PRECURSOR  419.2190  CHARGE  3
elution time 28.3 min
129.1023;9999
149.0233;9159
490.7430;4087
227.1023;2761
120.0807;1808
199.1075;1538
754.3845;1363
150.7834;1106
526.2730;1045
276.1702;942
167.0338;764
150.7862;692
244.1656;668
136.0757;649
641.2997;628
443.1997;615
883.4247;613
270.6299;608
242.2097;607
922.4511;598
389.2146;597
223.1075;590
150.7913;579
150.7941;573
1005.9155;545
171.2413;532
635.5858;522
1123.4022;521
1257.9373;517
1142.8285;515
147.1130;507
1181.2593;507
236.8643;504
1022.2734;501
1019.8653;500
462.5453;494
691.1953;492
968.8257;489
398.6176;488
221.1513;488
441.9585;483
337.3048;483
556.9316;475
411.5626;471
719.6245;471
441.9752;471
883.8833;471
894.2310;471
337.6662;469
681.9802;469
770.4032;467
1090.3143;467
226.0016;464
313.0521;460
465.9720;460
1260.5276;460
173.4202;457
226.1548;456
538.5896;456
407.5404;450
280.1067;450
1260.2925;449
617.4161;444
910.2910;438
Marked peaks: immonium F at 120.0807, y1-H2O at 129.1023, y1 at 147.1130, b2 at 276.1702, y4 at 389.2146, y9^2+ at 490.7430, y5 at 526.2730, y6 at 641.2997, y7 at 754.3845, y8 at 883.4247
Peptide call: FKPEIDHGANK (prob. 0.99)
PTMs: none
Calculated mass: 1254.6357 Da
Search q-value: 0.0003
Organism: Chlamydomonas reinhardtii
Residues whose order the peaks leave open: F1-K2, G8-N10

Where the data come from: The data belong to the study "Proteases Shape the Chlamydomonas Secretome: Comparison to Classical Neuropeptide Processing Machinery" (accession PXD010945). Taxon: Chlamydomonas reinhardtii. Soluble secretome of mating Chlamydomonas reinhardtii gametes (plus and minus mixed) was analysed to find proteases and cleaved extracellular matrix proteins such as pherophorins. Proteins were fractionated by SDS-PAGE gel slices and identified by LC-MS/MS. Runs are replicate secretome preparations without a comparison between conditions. Experimental condition: material: soluble secretome of mating gametes; extract: SDS-PAGE gel slice, tryptic digest. Protein cleavage by trypsin. Instrument of acquisition: Orbitrap Fusion.